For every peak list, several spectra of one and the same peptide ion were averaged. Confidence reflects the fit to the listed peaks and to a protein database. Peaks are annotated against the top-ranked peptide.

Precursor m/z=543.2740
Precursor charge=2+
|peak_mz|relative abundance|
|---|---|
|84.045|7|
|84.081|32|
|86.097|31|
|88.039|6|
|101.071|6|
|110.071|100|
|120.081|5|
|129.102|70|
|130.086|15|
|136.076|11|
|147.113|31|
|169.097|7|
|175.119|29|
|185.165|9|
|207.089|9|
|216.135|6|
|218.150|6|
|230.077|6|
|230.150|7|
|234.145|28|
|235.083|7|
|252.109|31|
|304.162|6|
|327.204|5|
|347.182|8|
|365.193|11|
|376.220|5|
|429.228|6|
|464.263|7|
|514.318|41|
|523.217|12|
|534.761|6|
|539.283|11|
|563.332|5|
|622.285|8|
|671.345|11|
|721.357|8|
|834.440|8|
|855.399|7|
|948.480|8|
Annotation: 147.113: y_1 +K, 234.145: y_2 +S, 523.217: y_4 +C(+71.04)D, 622.285: y_5 +V, 721.357: y_6 +V, 834.440: y_7 +I, 948.480: y_8 +N, 252.109: b_2 +HN, 365.193: b_3 +I, 464.263: b_4 +V, 563.332: b_5 +V, 129.102: y_1-H2O, 130.086: y_1-NH3, 216.135: y_2-H2O, 235.083: b_2-NH3, 347.182: b_3-H2O, 534.761: precursor-NH3²⁺, 327.204: internal NIV, 84.081: immonium K-NH3, 86.097: immonium L/I, 88.039: immonium D, 110.071: immonium H
ID: HNIVVC(+71.04)DSK
Posterior probability: 99%
Modifications: propionamide on C6
Molecular formula: C45H76N14O15S
Monoisotopic mass: 1084.5335 Da
Cleavages seen: 7 of 8
Taxon: Escherichia coli
Order taken from the database: C6-D7

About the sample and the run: Taxon: Escherichia coli. How were the ions fragmented? By HCD.